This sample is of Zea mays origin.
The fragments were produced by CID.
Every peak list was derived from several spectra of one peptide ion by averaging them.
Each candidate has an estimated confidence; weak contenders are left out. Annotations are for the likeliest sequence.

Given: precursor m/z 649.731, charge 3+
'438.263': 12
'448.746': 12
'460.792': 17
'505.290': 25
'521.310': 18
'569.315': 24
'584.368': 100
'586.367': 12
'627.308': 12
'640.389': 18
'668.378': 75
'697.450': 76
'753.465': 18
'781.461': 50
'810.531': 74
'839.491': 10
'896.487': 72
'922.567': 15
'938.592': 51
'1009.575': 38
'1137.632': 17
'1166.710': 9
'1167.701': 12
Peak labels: y5 = 584.37, y6 = 697.45, y7 = 810.53, y8 = 938.59, y10 = 1166.71, y11++ = 640.39, y15++ = 839.49, b5 = 521.31, b6 = 668.38, b7 = 781.46, b8 = 896.49, b8++ = 448.75, b9 = 1009.58, b9++ = 505.29, b10 = 1137.63, b10++ = 569.32, a7 = 753.47, internal PQLV = 438.26, internal PPGFIN[Deamidated] = 627.31, y10 iso1 = 1167.70
Ranked matches: {"IRPPGFIN[Deamidated]LQILPQLVK": "99%"}
Elemental formula: C93H155N23O22 | Explained intensity: 94% | Source protein: NAD(P)H-quinone oxidoreductase subunit H, chloroplastic (ndhH, P25709) | Residues whose order the peaks leave open: I1-R2, P3-G5, P13-K17